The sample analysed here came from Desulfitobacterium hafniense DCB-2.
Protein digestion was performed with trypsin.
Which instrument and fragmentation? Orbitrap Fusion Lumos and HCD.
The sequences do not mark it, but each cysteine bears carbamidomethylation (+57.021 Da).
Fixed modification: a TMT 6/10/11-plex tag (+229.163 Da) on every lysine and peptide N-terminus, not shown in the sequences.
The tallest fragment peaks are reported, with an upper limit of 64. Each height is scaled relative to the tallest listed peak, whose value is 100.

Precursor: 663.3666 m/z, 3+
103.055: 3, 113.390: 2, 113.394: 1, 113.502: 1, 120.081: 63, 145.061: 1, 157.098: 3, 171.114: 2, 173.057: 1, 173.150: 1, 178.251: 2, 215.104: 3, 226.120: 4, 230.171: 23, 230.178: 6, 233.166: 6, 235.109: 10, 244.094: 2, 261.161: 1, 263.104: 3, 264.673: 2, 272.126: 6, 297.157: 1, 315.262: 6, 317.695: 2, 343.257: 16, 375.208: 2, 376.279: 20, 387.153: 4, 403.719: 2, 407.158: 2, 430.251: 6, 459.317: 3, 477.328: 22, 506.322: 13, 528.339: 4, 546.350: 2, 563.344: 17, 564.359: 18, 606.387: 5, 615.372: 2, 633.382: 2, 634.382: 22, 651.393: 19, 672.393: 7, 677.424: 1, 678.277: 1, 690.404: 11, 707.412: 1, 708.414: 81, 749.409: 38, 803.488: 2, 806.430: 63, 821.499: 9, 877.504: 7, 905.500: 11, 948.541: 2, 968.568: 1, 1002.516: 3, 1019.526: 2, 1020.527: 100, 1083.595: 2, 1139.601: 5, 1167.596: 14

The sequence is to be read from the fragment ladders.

The neutral mass of the precursor (m/z 663.3666, 3+) is 1987.078 Da.

Stepping through the y ions from the C-terminus, beginning from water plus a proton (19.018):
y1 376.279: +357.261 = K(+229.16)
y2 477.328: +101.049 = T
y3 564.359: +87.031 = S
y4 651.393: +87.034 = S
y5 708.414: +57.021 = G
y6 821.499: +113.085 = L/I
y7 968.568: +147.069 = F
y8 1083.595: +115.027 = D
The gap from the last y ion to the whole peptide (MH+) is 904.49, which corresponds to a stretch of undetermined residues

Reading the b ions from the N-terminus, with a proton (1.007) as the start:
b1 343.257: +342.250 = L/I with the terminal +229.16
b2 506.322: +163.065 = Y
b3 563.344: +57.022 = G
b4 634.382: +71.038 = A
b5 749.409: +115.027 = D
b6 806.430: +57.021 = G
b7 905.500: +99.070 = V
b8 1020.527: +115.027 = D
b9 1167.596: +147.069 = F

Record: peptide IYGADGVDFIGSSTK, matched; mass 1987.067 Da, calculated. The steps do not tell L from I, so the letters chosen there are not shown by the ladders.

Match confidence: secure
Peak assignments: 1020.53: b8, 708.41: y5, 806.43: b6, 120.08: immonium F, 749.41: b5, 230.17: tag ion, 634.38: b4, 477.33: y2, 376.28: y1, 651.39: y4, 564.36: y3, 563.34: b3, 343.26: b1, 1167.60: b9, 506.32: b2, 905.50: b7, 690.40: y5-H2O, 235.11: internal DF-CO, 821.50: y6, 877.50: a7, 315.26: a1, 272.13: internal DGV, 233.17: internal FI-CO, 1139.60: a9, 606.39: a4, 387.15: internal DGVD, 263.10: internal DF, 1002.52: b8-H2O, 215.10: internal VD, 157.10: internal GV, 459.32: y2-H2O, 244.09: internal GAD, 546.35: y3-H2O, 633.38: y4-H2O, 171.11: internal IG, 407.16: internal YGAD, 803.49: y6-H2O, 1083.60: y8, 968.57: y7, 145.06: internal GS, 261.16: internal FI, 173.06: internal DG